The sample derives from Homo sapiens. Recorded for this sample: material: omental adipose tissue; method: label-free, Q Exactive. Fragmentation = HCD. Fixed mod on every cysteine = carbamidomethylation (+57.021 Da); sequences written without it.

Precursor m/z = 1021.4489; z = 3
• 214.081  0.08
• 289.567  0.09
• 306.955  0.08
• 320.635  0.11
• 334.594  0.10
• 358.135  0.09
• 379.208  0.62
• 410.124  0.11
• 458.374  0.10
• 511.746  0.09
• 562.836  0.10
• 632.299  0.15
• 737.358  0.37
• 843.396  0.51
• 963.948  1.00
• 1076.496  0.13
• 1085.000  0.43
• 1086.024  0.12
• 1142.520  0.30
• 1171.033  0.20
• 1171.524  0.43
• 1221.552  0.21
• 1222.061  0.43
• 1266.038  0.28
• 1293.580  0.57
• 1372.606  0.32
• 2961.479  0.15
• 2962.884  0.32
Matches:
* SGSSGTGSTGN[+0.9840]QNPGSPRPGSTGTWNPGSSER 80%
* SGSSGTGSTGNQN[+0.9840]PGSPRPGSTGTWNPGSSER 5%
These differ only in where the modification sits.
Source protein: Fibrinogen alpha chain (FGA, P02671) | Residues: 336-367 | Precursor neutral mass: 3061.325 Da
Peaks accounted for (best match): 214.081 b3-H2O, 358.135 b5-H2O, 632.299 y6, 843.396 y16++, 963.948 y19++, 1076.496 y21-NH3++, 1085.000 y21++, 1142.520 y22++, 1171.033 y23++, 1221.552 y24++, 1222.061 y24++ 13C, 1293.580 y26++, 1372.606 y28++